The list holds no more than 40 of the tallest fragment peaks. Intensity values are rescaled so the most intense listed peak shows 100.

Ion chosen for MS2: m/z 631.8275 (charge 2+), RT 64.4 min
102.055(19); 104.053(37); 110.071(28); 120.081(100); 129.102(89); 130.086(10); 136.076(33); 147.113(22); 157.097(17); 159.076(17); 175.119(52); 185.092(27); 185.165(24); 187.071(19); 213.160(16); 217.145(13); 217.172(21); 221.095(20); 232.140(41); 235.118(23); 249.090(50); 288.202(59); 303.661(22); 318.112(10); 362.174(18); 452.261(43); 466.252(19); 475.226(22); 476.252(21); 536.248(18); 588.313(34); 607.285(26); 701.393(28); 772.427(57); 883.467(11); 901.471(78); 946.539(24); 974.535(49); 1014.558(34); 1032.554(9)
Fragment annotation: 175.12: y1, 232.14: y2, 475.23: y4, 588.31: y5, 701.39: y6, 772.43: y7, 901.47: y8, 1014.56: y9, 249.09: b2, 362.17: b3, 883.47: y8-H2O, 185.09: b2-CH4SO, 221.10: a2, 102.06: immonium E, 104.05: immonium M
Top candidate: M[Oxidation]TLEALIQDGR (prob. 90%)
Modified residues: oxidation on M1 | Calculated monoisotopic mass: 1261.6336 Da | Error: +5.4 ppm | Matched intensity: 42% | Bond coverage: 8 of 10 | Protein match: Ribonuclease Y (rny, Q8DVK7) | Species: Streptococcus mutans | Order not fixed by the main ion series: M1-T2, Q8-D9

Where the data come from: Species: Streptococcus mutans serotype C. Conditions of this sample: material: cytoplasmic membrane; medium: Terleckyj defined medium; genotype: wild type. The peptides result from digestion with trypsin. Instrument for these spectra: Q Exactive HF.